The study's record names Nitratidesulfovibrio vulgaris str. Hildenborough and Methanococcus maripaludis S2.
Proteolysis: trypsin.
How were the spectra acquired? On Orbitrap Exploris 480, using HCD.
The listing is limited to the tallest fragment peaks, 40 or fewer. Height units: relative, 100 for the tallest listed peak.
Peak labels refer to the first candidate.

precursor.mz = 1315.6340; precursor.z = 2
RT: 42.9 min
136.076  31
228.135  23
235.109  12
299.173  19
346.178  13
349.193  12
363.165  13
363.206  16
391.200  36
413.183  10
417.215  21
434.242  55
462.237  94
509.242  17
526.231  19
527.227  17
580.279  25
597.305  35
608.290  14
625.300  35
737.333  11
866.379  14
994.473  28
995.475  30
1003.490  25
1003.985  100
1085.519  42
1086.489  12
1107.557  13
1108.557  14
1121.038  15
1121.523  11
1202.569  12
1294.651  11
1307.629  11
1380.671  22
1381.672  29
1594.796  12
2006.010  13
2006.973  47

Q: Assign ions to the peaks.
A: 349.193 y_3 +MAK | 608.290 y_5 +MQ | 737.333 y_6 +E | 866.379 y_7 +E | 994.473 y_8 +K | 1107.557 y_9 +I | 1380.671 y_11 +SW | 1003.490 y_16^2+ | 228.135 b_3 +AGV | 391.200 b_4 +Y | 462.237 b_5 +A | 625.300 b_6 +Y | 363.206 a_4 | 434.242 a_5 | 597.305 a_6 | 413.183 internal PEW | 527.227 internal PEWN | 136.076 Y immonium | 995.475 y_8 isotope | 1108.557 y_9 isotope | 1381.672 y_11 isotope

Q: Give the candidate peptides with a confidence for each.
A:
1. AGVYAYPEWNVSWIKEEMQMAK (confidence 0.99)

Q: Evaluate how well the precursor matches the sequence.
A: The mass error is +7.2 ppm, as the calculated m/z is 1315.6245.

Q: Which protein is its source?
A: Formate acetyltransferase, putative (DVU_2272, Q729S7, Nitratidesulfovibrio vulgaris), residues 98 to 119.